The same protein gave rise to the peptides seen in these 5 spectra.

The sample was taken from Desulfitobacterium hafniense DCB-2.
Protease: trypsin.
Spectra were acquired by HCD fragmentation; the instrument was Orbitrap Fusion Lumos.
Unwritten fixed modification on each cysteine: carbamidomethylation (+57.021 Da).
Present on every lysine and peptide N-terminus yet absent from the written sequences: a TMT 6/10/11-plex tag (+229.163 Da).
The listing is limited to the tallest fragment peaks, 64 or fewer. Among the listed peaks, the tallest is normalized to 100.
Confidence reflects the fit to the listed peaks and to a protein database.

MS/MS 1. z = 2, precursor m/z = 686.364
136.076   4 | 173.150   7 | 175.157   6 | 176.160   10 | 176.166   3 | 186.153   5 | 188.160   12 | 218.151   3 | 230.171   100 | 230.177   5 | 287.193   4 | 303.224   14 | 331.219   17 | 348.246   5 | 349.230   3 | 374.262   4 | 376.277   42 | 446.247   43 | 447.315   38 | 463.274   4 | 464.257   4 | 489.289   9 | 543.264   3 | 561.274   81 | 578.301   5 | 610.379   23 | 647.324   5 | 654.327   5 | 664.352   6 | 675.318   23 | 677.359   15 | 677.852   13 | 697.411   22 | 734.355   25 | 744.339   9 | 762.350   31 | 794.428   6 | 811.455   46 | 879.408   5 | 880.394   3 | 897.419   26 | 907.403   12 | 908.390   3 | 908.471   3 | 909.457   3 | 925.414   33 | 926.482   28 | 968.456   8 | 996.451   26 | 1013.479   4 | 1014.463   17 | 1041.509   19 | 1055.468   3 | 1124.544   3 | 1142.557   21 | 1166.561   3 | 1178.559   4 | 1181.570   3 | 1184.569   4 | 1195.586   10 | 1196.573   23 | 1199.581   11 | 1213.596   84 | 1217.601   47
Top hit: TDDNSYAK
Conf.: confident, 99%
Annotated peaks: [(230.171, "intact tag"), (561.274, "b3"), (811.455, "y5"), (446.247, "b2"), (376.277, "y1"), (447.315, "y2"), (925.414, "b6"), (762.350, "b5"), (926.482, "y6"), (996.451, "b7"), (897.419, "a6"), (734.355, "a5"), (675.318, "b4"), (610.379, "y3"), (697.411, "y4"), (1041.509, "y7"), (331.219, "b1"), (677.359, "prec-H2O++"), (303.224, "a1"), (677.852, "prec-NH3++"), (907.403, "b6-H2O"), (744.339, "b5-H2O"), (968.456, "a7"), (794.428, "y5-NH3"), (647.324, "a4"), (136.076, "immonium Y"), (543.264, "b3-H2O"), (909.457, "y6-NH3"), (908.471, "y6-H2O"), (908.390, "b6-NH3")]

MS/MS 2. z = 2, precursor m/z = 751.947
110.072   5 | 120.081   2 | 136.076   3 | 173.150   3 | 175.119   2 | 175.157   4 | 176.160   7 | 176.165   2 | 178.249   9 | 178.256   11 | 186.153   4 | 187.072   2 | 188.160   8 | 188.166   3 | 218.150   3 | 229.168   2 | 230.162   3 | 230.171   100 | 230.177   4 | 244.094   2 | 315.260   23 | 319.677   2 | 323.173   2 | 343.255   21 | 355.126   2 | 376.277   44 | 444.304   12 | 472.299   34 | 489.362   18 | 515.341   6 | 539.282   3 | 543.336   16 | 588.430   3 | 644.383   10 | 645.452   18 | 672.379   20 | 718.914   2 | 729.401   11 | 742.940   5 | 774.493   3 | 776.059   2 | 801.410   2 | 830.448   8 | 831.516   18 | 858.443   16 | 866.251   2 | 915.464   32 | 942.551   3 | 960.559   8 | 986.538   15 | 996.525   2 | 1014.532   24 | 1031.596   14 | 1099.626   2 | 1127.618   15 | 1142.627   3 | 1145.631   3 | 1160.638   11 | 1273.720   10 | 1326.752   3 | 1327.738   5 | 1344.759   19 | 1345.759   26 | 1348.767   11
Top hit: LEAEGEGVIK
Conf.: confident, 99%
Annotated peaks: [(230.171, "intact tag"), (376.277, "y1"), (472.299, "b2"), (915.464, "b7"), (1014.532, "b8"), (315.260, "a1"), (343.255, "b1"), (672.379, "b4"), (645.452, "y4"), (489.362, "y2"), (831.516, "y6"), (858.443, "b6"), (543.336, "b3"), (986.538, "a8"), (1127.618, "b9"), (1031.596, "y8"), (444.304, "a2"), (1160.638, "y9"), (729.401, "b5"), (644.383, "a4"), (830.448, "a6"), (960.559, "y7"), (515.341, "a3"), (742.940, "prec-H2O++"), (774.493, "y5"), (1142.627, "y9-H2O"), (588.430, "y3"), (942.551, "y7-H2O"), (244.094, "internal GEG"), (996.525, "b8-H2O"), (1099.626, "a9"), (187.072, "internal EG")]

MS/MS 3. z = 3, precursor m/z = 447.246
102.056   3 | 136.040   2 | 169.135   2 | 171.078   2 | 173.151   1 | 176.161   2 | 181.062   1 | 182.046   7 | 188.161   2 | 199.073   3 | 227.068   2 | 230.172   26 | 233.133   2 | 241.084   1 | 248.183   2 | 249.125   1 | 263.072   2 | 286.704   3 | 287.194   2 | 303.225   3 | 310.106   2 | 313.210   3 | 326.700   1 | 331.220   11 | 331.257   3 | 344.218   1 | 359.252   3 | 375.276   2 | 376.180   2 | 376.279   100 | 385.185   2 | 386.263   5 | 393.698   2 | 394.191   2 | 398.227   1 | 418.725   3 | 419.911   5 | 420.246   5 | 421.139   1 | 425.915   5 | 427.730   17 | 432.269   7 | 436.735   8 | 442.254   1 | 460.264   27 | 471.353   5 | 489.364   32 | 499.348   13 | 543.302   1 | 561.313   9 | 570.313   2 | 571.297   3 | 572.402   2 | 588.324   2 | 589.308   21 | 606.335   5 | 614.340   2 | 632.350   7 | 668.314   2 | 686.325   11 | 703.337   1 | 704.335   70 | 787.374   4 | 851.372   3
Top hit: TEEDM[+15.9949]IK
Conf.: confident, 99%
Annotated peaks: [(376.279, "y1"), (704.335, "b4"), (489.364, "y2"), (460.264, "b2"), (230.172, "intact tag"), (589.308, "b3"), (686.325, "b4-H2O"), (331.220, "b1"), (561.313, "a3"), (432.269, "a2"), (471.353, "y2-H2O"), (425.915, "prec-CH4SO+++"), (787.374, "b5-CH4SO"), (303.225, "a1"), (102.056, "immonium E"), (851.372, "b5"), (571.297, "b3-H2O"), (359.252, "y1-NH3"), (572.402, "y3-CH4SO"), (263.072, "internal DM[+15.9949]"), (442.254, "b2-H2O")]

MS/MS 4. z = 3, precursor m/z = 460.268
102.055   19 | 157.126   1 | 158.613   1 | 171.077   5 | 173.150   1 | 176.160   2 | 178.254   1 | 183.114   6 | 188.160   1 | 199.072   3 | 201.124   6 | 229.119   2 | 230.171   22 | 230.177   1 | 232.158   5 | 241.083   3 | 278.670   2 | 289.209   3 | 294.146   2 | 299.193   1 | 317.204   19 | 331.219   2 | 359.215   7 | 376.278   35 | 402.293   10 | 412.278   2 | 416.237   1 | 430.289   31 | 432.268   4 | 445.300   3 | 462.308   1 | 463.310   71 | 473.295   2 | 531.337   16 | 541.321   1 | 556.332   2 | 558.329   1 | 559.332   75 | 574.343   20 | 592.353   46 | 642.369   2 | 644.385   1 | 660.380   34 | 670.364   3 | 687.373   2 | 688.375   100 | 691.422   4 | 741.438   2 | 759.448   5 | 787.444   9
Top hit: SLEEVESK
Conf.: confident, 99%
Annotated peaks: [(688.375, "b4"), (559.332, "b3"), (463.310, "y2"), (592.353, "y3"), (376.278, "y1"), (660.380, "a4"), (430.289, "b2"), (230.171, "intact tag"), (574.343, "y3-H2O"), (317.204, "b1"), (102.055, "immonium E"), (531.337, "a3"), (402.293, "a2"), (787.444, "b5"), (201.124, "internal EV-CO"), (232.158, "y2++"), (759.448, "a5"), (691.422, "y4"), (670.364, "b4-H2O"), (289.209, "a1"), (445.300, "y2-H2O"), (229.119, "internal EV"), (412.278, "b2-H2O"), (541.321, "b3-H2O")]

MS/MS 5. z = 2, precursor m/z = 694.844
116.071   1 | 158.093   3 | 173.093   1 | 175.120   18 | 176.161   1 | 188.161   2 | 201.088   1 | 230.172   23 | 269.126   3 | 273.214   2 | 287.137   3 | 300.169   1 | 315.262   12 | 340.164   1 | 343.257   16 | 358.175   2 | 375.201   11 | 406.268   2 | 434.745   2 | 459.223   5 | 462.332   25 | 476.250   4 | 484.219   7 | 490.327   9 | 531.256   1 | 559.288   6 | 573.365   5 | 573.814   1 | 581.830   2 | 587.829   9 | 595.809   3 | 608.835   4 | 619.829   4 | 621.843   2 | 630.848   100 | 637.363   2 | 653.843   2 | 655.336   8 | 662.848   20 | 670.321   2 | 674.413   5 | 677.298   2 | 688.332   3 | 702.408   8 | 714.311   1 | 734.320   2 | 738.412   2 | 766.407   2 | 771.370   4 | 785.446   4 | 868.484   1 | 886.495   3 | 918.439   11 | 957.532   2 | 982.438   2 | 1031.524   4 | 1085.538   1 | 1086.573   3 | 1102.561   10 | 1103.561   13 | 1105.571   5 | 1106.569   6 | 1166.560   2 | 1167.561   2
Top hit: LFM[+15.9949]EM[+15.9949]TAER
Conf.: confident, 99%
Annotated peaks: [(462.332, "a2"), (230.172, "intact tag"), (662.848, "prec-CH4SO++"), (175.120, "y1"), (343.257, "b1"), (315.262, "a1"), (375.201, "y3"), (490.327, "b2"), (702.408, "b4-CH4SO"), (559.288, "y5-CH4SO"), (573.365, "b3-CH4SO"), (459.223, "y4-NH3"), (476.250, "y4"), (158.093, "y1-NH3"), (287.137, "y2-NH3"), (688.332, "y6-CH4SO"), (766.407, "b4"), (358.175, "y3-NH3"), (738.412, "a4"), (734.320, "y6-H2O"), (637.363, "b3"), (982.438, "y8-CH4SO"), (1085.538, "b7")]

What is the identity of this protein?
DNA-directed RNA polymerase subunit alpha (rpoA, B8G1Z4).

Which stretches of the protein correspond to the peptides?
TDDNSYAK (15-22), LEAEGEGVIK (99-108), LFMEMTAER (136-144), TEEDMIK (281-287), SLEEVESK (295-302).

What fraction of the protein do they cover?
Coverage = 42/315 residues = 13%.